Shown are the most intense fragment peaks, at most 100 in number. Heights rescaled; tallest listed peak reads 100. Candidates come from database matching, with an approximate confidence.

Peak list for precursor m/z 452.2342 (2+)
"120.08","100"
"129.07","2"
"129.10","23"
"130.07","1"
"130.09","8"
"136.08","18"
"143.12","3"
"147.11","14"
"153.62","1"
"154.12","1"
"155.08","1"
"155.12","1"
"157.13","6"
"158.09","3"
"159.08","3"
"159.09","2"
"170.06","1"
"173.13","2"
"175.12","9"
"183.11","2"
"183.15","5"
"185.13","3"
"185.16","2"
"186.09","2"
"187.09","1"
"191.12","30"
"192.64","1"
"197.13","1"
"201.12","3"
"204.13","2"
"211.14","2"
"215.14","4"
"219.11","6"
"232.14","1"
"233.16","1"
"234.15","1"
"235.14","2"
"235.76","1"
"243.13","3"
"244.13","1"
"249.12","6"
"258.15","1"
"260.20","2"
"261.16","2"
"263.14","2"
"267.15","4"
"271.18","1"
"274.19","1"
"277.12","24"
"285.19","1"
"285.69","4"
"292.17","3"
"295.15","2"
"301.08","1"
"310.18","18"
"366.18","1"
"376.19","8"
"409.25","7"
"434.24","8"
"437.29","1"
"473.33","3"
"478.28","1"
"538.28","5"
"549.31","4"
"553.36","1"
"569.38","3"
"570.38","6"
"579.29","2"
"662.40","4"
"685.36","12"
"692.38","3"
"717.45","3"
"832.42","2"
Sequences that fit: {"AFFEVYK": "99%"}
PTMs: none; Calculated mass: 902.4538 Da; Intensity explained: 70%; Backbone bonds with an ion: 6 of 6
Ions assigned: 147.11 [y1], 310.18 [y2], 409.25 [y3], 538.28 [y4], 685.36 [y5], 832.42 [y6], 219.11 [b2], 366.18 [b3], 129.10 [y1-H2O], 130.09 [y1-NH3], 292.17 [y2-H2O], 191.12 [a2], 235.14 [VY-CO internal], 249.12 [FE-CO internal], 263.14 [VY internal], 267.15 [FF-CO internal], 277.12 [FE internal], 295.15 [FF internal], 376.19 [FEV internal], 120.08 [imm F], 136.08 [imm Y]

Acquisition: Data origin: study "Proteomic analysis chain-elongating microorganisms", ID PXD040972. A chain-elongating enrichment culture dominated by Clostridium kluyveri was grown in batch bioreactors with ethanol as the only substrate (or with added acetate or butyrate) to test whether the catabolic stoichiometry shifts, for example to direct ethanol-to-hexanoate conversion. Whole-cell shotgun proteomics compared biomass from the inoculum with samples taken at the start of later metabolic phases of the ethanol-only batch, each injected in technical replicate. The sample: organism: Clostridium kluyveri-dominated enrichment culture; material: cell pellet; medium: mineral medium. Enzyme: trypsin. Run on Q Exactive, fragmented with HCD.